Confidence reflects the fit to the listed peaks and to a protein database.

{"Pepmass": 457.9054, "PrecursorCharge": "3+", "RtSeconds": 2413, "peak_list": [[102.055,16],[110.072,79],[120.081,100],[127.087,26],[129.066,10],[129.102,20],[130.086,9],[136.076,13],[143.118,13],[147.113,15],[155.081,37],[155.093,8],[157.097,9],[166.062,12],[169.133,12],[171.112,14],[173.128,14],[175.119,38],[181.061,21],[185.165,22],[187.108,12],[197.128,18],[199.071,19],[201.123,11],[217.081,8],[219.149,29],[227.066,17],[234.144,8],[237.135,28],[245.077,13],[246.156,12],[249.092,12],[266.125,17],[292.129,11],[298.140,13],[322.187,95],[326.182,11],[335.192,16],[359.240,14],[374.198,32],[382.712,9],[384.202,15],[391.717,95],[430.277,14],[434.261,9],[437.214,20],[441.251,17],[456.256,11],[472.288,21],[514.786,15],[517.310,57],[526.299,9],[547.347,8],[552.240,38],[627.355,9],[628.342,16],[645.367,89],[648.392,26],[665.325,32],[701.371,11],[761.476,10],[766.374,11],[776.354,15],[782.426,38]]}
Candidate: EDVFVHQSAIAR
Confidence in the match: 99%
Mods: none
Bond coverage: 10 of 11
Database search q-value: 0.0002
Protein's organism: Drosophila melanogaster
Measured neutral mass: 1370.694 Da
Labelled peaks: 102.06 -> a1+ | 110.07 -> imm H | 120.08 -> imm F | 175.12 -> y1+ | 217.08 -> a2+ | 227.07 -> b2-H2O+ | 237.14 -> internal VH | 245.08 -> b2+ | 246.16 -> y2+ | 266.13 -> internal HQ | 359.24 -> y3+ | 382.71 -> y7-H2O++ | 384.20 -> internal FVH | 391.72 -> y7++ | 430.28 -> y4+ | 441.25 -> y8++ | 514.79 -> y9++ | 517.31 -> y5+ | 627.36 -> y6-H2O+ | 628.34 -> y6-NH3+ | 645.37 -> y6+ | 782.43 -> y7+

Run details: The sample was taken from Drosophila melanogaster. The enzyme used for digestion was trypsin. Spectra were acquired by HCD fragmentation; the instrument was Q Exactive.